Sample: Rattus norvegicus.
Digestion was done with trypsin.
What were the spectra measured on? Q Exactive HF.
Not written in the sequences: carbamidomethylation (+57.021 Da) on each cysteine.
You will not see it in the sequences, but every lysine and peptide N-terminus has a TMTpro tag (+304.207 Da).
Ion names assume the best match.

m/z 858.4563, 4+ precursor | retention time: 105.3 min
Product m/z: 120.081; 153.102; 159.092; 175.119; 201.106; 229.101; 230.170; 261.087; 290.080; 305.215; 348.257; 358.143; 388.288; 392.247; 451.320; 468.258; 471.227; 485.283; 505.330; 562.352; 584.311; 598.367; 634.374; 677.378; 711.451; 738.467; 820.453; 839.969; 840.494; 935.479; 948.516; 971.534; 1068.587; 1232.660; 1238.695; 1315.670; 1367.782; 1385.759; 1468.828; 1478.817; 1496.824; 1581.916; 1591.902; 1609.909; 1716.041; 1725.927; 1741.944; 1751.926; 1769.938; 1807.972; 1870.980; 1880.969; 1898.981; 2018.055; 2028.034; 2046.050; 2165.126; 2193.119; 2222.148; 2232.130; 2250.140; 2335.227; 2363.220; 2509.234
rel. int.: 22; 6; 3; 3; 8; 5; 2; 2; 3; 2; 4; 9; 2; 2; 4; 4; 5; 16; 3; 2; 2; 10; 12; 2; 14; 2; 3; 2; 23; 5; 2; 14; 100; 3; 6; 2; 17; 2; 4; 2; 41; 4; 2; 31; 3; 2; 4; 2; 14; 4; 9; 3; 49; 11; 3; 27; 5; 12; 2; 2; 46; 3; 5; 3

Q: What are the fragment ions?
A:
175.119  y1 +R
485.283  y4 +PNV
598.367  y5 +L
711.451  y6 +I
840.494  y7 +E
971.534  y8 +M
1068.587  y9 +P
1238.695  y11 +GI
1385.759  y12 +F
392.247  b1 +S
505.330  b2 +L
634.374  b3 +E
820.453  b4 +W
935.479  b5 +D
1367.782  b6 +K
1496.824  b7 +E
1609.909  b8 +L
1769.938  b9 +C
1898.981  b10 +E
2046.050  b11 +F
2193.119  b12 +F
2250.140  b13 +G
2363.220  b14 +I
468.258  y4-NH3
1478.817  b7-H2O
1591.902  b8-H2O
1751.926  b9-H2O
1880.969  b10-H2O
2028.034  b11-H2O
2232.130  b13-H2O
1468.828  a7
1581.916  a8
1741.944  a9
1870.980  a10
2018.055  a11
2165.126  a12
2222.148  a13
2335.227  a14
201.106  int(PM-CO)
229.101  int(PM)
290.080  int(CE)
358.143  int(PME)
471.227  int(IPME)
562.352  int(KE)
584.311  int(PMEIL)
677.378  int(DKE)
120.081  imm. F
159.092  imm. W
305.215  intact tag

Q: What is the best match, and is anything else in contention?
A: SLEWDKELCEFFGIPMEILPNVR
P(correct): 99%
Next best: none

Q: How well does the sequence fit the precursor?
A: Expected m/z 858.4563; deviation 0.0 ppm.

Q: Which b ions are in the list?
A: b1, b2, b3, b4, b5, b6, b7, b8, b9, b10, b11, b12, b13 and b14.